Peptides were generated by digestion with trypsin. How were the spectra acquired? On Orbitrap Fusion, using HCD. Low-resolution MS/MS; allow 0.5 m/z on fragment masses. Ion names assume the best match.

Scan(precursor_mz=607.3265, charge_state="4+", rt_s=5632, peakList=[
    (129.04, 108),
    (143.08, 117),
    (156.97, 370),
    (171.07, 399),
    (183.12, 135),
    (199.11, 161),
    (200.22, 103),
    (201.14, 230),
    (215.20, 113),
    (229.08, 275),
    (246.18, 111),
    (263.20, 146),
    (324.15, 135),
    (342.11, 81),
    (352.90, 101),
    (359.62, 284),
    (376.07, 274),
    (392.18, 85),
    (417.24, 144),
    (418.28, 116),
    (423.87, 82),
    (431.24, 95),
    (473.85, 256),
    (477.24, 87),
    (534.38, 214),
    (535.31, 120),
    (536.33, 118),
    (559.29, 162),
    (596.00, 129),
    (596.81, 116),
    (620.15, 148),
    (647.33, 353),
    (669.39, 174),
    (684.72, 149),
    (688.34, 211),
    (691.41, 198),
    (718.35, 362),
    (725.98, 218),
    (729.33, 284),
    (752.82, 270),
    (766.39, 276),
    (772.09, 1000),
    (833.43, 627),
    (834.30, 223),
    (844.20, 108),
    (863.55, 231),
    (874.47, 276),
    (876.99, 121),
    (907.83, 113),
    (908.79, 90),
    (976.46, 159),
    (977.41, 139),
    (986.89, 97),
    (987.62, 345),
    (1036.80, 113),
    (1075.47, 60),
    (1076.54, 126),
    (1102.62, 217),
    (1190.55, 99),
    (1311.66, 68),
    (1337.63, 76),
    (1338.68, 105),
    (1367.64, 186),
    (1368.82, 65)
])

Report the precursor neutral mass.
From (m/z − 1.00728) × 4 we get 2425.277 Da.

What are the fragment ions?
431.24 -> y3 +KQR | 534.38 -> y4 +C | 647.33 -> y5 +I | 324.15 -> y5^2 | 718.35 -> y6 +A | 833.43 -> y7 +D | 417.24 -> y7^2 | 473.85 -> y8^2 +I | 1075.47 -> y9 +E | 1190.55 -> y10 +D | 596.00 -> y10^2 | 1337.63 -> y11 +F | 669.39 -> y11^2 | 725.98 -> y12^2 +I | 907.83 -> y15^2 +HII | 729.33 -> y19^3 | 752.82 -> y20^3 +A | 772.09 -> y21^3 +G | 171.07 -> b2 +LG | 863.55 -> b9 | 976.46 -> b10 +I | 156.97 -> y1-H2O | 143.08 -> a2 | 834.30 -> y7+i

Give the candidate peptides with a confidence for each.
1) LGANSGLHIIIFDEIDAICKQR	high, 99%

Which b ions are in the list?
b2, b9 and b10.

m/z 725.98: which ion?
Identity of m/z 725.98: y12^2 - the last 12 residues (IFDEIDAICKQR), charge 2+.

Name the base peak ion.
Ion: y21^3. m/z: 772.09. Corresponds to the last 21 residues (GANSGLHIIIFDEIDAICKQR), charge 3+.